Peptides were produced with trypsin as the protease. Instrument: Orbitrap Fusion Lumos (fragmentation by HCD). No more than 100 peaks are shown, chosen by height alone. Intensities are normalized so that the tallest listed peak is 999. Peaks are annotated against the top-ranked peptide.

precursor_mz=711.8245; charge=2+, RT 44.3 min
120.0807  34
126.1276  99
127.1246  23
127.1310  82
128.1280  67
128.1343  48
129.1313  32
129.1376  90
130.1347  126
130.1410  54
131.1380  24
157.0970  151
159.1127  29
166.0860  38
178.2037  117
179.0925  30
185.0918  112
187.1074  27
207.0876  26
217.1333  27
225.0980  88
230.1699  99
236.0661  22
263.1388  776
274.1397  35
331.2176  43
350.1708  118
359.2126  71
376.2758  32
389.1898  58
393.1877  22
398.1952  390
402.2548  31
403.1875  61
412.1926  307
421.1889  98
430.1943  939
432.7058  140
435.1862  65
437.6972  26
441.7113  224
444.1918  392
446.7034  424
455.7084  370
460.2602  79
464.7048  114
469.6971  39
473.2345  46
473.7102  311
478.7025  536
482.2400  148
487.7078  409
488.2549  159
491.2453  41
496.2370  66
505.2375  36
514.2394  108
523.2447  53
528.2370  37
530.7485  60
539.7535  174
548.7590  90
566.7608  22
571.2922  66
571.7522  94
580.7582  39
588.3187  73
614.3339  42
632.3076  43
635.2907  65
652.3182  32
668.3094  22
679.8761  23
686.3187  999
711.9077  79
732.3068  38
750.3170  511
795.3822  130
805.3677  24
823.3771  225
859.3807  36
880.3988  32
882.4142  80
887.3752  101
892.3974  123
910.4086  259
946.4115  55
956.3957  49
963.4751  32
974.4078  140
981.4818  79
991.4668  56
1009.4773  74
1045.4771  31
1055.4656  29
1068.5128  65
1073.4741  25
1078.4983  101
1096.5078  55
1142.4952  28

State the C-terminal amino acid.
Phenylalanine (F).

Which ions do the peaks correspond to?
166.0860 is y1 +F; 263.1388 is y2 +P; 350.1708 is y3 +S; 359.2126 is b1 +(tmt)-E; 488.2549 is b2 +E; 635.2907 is b3 +M(ox); 750.3170 is b4 +D; 887.3752 is b5 +H; 444.1918 is b5 2+; 974.4078 is b6 +S; 487.7078 is b6 2+; 1073.4741 is b7 +V; 580.7582 is b8 2+ +S; 571.2922 is b3-CH4SO; 686.3187 is b4-CH4SO; 732.3068 is b4-H2O; 823.3771 is b5-CH4SO; 435.1862 is b5-H2O 2+; 910.4086 is b6-CH4SO; 956.3957 is b6-H2O; 478.7025 is b6-H2O 2+; 1009.4773 is b7-CH4SO; 1055.4656 is b7-H2O; 528.2370 is b7-H2O 2+; 1096.5078 is b8-CH4SO; 1142.4952 is b8-H2O; 571.7522 is b8-H2O 2+; 331.2176 is a1; 460.2602 is a2; 859.3807 is a5; 946.4115 is a6; 1045.4771 is a7; 274.1397 is internal SVS; 120.0807 is immonium F; 230.1699 is tag ion; 126.1276 is reporter; 127.1246 is reporter; 127.1310 is reporter; 128.1280 is reporter; 128.1343 is reporter; 129.1313 is reporter; 129.1376 is reporter; 130.1347 is reporter; 130.1410 is reporter; 131.1380 is reporter

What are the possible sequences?
(tmt)-EEM(ox)DHSVSPF (confidence 0.99)